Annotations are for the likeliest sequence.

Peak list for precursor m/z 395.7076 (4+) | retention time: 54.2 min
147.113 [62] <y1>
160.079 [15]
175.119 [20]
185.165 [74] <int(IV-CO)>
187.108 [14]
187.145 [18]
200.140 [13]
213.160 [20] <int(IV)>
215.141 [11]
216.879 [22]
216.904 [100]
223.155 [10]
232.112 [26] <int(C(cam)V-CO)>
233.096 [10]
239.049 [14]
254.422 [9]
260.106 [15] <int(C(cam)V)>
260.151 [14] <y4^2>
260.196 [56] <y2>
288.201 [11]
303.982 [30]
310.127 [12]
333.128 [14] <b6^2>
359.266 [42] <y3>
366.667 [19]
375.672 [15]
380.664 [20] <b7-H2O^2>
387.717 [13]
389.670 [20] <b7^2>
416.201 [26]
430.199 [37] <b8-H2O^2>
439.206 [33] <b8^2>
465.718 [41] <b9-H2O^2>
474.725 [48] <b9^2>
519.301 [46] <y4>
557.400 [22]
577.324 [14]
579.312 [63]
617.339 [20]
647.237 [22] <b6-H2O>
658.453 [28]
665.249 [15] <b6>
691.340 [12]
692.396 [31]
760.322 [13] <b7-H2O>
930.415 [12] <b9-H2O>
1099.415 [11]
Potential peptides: {"EM(ox)GGHHIVALC(cam)VLK": 0.75, "EM(ox)GGHHLVALC(cam)VLK": 0.20}
Leucine and isoleucine cannot be told apart here.
Neutral mass: 1578.801 Da

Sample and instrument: The sample originates from Bos taurus. The study asks how a high versus moderate plane of nutrition from 2 to 12 weeks of age affects the proteome of the hypothalamic arcuate nucleus in dairy bull calves, in the context of earlier reproductive development. Arcuate nucleus tissue was collected at 12 weeks of age from calves in both diet groups and analysed by label-free proteomics, alongside miRNA and mRNA sequencing. Experimental condition: material: hypothalamic arcuate nucleus. Cleavage enzyme: trypsin. Instrument = Q Exactive HF; fragmentation = HCD.